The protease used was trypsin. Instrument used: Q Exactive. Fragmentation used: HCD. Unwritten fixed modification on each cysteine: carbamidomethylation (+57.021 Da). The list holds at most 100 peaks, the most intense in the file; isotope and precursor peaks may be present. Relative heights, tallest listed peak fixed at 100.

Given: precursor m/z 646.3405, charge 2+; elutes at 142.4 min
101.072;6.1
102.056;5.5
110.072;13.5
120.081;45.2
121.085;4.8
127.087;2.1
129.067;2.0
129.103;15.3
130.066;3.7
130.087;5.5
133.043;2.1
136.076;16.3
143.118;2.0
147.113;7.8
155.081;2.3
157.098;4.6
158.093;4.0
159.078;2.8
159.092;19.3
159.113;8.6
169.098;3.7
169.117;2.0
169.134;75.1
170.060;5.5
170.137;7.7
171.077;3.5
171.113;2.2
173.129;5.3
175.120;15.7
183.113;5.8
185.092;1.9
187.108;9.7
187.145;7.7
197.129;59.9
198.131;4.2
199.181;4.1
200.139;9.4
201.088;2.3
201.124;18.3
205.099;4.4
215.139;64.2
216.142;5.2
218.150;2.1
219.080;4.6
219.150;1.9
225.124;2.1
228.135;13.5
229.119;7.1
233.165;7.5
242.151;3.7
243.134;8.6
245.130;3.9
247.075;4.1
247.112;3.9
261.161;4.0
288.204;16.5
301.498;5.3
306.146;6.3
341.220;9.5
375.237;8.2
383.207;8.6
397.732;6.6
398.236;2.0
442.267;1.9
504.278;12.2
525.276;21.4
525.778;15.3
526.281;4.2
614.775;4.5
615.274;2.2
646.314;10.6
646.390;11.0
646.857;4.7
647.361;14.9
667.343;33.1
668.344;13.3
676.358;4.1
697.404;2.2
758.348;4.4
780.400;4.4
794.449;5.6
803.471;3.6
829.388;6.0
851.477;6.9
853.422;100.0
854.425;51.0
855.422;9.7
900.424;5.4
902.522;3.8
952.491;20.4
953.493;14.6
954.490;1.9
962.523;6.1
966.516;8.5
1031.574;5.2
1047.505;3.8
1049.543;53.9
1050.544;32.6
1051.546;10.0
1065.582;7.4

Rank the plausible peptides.
EIPVWYESLR - 99%

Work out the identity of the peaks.
853.422 (y6) | 169.134 (internal PV-CO) | 215.139 (a2) | 197.129 (internal PV) | 1049.543 (y8) | 854.425 (y6 M+1) | 667.343 (y5) | 1050.544 (y8 M+1) | 525.276 (y8++) | 952.491 (y7) | 159.092 (imm(W)) | 201.124 (internal SL) | 288.204 (y2) | 136.076 (imm(Y)) | 175.120 (y1) | 525.778 (y8++ M+1) | 953.493 (y7 M+1) | 668.344 (y5 M+1) | 504.278 (y4) | 1051.546 (y8 M+2) | 855.422 (y6 M+2) | 243.134 (b2) | 383.207 (internal PVW) | 375.237 (y3) | 170.137 (internal PV-CO M+1) | 183.113 (internal SL-H2O) | 102.056 (a1) | 173.129 (internal SL-CO) | 216.142 (a2 M+1) | 198.131 (internal PV M+1) | 526.281 (y8++ M+2) | 158.093 (y1-NH3) | 225.124 (b2-H2O) | 954.490 (y7 M+2)

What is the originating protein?
Translocator protein (TSPO, A0A8V0YBR3, Gallus gallus), residues 271 to 280.

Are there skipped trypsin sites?
No site was missed.